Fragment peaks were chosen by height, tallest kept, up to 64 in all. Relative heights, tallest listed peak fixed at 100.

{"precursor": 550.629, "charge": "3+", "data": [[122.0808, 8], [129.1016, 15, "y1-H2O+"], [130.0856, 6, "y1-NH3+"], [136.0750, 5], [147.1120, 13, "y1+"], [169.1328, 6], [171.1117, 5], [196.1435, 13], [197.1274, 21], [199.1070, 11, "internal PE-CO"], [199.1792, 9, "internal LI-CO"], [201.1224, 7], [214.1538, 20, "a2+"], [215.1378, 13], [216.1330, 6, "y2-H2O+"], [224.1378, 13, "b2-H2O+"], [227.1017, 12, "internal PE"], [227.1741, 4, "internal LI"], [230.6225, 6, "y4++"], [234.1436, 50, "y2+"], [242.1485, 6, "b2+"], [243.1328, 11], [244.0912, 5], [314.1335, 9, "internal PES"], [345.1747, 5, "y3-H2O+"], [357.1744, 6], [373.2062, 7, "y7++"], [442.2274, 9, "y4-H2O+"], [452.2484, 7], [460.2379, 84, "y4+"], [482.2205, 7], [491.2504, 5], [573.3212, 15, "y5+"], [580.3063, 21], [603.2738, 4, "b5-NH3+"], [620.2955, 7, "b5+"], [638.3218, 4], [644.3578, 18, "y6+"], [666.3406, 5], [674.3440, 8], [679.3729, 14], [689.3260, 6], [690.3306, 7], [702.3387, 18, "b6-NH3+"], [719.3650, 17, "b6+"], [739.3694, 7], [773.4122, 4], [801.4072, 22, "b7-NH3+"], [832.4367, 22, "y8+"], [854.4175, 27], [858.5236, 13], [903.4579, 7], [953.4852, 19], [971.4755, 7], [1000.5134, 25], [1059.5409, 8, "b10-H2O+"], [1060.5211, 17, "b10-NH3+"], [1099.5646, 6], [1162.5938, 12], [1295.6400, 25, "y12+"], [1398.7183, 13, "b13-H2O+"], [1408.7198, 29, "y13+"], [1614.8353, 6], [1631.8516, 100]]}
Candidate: QLIDQVVSTALPESK with a sodium ion in place of a proton (+21.982 Da) (unlocalised) (very likely)

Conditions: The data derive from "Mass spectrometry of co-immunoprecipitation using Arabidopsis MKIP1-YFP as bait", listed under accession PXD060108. This sample is of Arabidopsis thaliana origin. Recorded for this sample: strain: Col-0; extract: anti-YFP co-immunoprecipitate. The protease used was trypsin. Spectrometer: Q Exactive. The software merged each recognised isotope cluster into one peak at charge 1.